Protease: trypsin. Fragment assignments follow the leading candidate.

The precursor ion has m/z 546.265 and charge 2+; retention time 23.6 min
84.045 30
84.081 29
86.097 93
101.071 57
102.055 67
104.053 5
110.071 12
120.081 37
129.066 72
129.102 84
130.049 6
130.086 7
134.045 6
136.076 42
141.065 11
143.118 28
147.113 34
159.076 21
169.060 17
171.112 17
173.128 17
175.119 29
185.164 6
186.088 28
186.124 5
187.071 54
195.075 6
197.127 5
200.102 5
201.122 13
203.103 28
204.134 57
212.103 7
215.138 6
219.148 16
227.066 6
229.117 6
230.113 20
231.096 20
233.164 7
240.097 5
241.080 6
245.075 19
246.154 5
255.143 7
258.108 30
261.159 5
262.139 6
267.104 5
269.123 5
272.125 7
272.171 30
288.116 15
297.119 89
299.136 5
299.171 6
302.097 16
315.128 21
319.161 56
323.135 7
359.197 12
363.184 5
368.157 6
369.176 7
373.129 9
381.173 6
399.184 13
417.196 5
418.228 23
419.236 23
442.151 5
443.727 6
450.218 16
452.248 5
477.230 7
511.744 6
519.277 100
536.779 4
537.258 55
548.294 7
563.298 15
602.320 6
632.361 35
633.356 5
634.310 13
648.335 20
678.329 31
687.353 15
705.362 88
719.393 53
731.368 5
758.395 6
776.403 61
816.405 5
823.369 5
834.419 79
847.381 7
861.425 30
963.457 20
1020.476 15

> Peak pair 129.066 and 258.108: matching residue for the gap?
The interval measures 129.042 and matches glutamate (E), residue mass 129.043.

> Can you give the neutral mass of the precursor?
1090.515 Da, found by subtracting 1.00728 from the m/z and multiplying the difference by 2.

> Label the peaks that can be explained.
y1 147.113, y2 204.134, y3 319.161, y4 418.228, y5 519.277, y6 632.361, y7 719.393, y8 834.419, y9 963.457, y10 1020.476, b2 129.066, b3 258.108, y1-H2O 129.102, y1-NH3 130.086, y2-H2O 186.124, y8-H2O 816.405, b3-H2O 240.097, b5-H2O 442.151, a2 101.071, a3 230.113, prec-H2O++ 537.258, VDG internal 272.125, GED internal 302.097, DSIT internal 417.196, imm E-H2O 84.045, imm K-NH3 84.081, imm L/I 86.097, imm E 102.055

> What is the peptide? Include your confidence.
AGEDSITVDGK
Chance of being right: 99%

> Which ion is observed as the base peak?
You are looking at y5 at m/z 519.277, which corresponds to the last 5 residues (TVDGK), charge 1+.

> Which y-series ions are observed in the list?
y1, y2, y3, y4, y5, y6, y7, y8, y9 and y10.

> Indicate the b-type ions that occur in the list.
b2 and b3.